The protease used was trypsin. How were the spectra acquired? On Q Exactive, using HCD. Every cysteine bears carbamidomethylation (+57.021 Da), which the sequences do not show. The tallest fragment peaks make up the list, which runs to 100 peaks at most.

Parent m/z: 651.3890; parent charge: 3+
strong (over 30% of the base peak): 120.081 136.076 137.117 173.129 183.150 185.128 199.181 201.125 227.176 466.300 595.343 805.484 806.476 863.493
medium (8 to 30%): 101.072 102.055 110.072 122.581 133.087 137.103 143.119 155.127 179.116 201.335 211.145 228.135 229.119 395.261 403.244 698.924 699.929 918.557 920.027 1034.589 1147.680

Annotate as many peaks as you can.
185.128 → y1 +R[Label:13C(6)15N(4)]
395.261 → y3 +PI
466.300 → y4 +A
595.343 → y5 +E
805.484 → y7 +PI
403.244 → y7²⁺
918.557 → y8 +L
698.924 → y12²⁺
863.493 → y15²⁺ +DVD
920.027 → y16²⁺ +L
227.176 → b2 +LL
1034.589 → b9
1147.680 → b10 +L
199.181 → a2
183.150 → int LP-CO
201.125 → int LD-CO
211.145 → int LP
229.119 → int LD
102.055 → Imm-E

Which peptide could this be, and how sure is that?
LLDVDNR[Label:13C(6)15N(4)]VVLPIEAPIR[Label:13C(6)15N(4)]
Certainty: secure

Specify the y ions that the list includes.
y1, y3, y4, y5, y7, y8, y12, y15 and y16.

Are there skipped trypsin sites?
None were missed.

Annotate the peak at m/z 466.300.
The ion y4 accounts for m/z 466.300: the last 4 residues (APIR), charge 1+.

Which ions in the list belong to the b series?
b2, b9 and b10.